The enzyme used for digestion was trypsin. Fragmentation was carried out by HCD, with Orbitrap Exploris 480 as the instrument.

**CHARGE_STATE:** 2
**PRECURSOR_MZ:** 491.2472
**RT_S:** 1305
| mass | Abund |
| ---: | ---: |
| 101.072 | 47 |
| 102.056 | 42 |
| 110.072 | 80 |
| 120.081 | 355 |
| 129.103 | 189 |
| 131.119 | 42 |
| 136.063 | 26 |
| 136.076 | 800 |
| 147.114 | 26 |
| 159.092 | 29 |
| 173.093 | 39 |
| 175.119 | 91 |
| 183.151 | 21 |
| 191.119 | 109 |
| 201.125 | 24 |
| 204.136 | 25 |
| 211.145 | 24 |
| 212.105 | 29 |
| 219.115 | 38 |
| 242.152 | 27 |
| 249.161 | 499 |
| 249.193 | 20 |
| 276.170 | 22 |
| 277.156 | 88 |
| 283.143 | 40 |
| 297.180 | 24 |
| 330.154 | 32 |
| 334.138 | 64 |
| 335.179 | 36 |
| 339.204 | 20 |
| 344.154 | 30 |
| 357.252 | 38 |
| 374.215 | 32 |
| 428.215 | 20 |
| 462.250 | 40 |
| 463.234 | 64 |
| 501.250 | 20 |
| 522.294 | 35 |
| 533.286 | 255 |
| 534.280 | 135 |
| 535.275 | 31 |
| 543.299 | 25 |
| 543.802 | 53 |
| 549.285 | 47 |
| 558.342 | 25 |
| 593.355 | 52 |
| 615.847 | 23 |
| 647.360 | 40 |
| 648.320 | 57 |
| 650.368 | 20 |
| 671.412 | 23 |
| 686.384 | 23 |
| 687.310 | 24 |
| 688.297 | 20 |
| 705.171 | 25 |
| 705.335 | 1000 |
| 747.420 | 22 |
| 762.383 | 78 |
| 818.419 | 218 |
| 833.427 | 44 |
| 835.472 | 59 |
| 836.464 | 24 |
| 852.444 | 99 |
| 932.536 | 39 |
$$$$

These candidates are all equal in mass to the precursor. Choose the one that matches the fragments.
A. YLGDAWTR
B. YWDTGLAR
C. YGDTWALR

A

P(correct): 99%
Peak identities: y1 175.119; y2 276.170; y3 462.250; y4 533.286; y5 648.320; y6 705.335; y7 818.419; b2 277.156; a2 249.161; Imm-Y 136.076; Imm-W 159.092
Looks chimeric with: FADIAGAMGK, 2+, precursor 490.75. Ions: y1 147.114; y2 204.136; b2 219.115; y3 335.179; y5 463.234; y7 647.360; y8 762.383; y9 833.427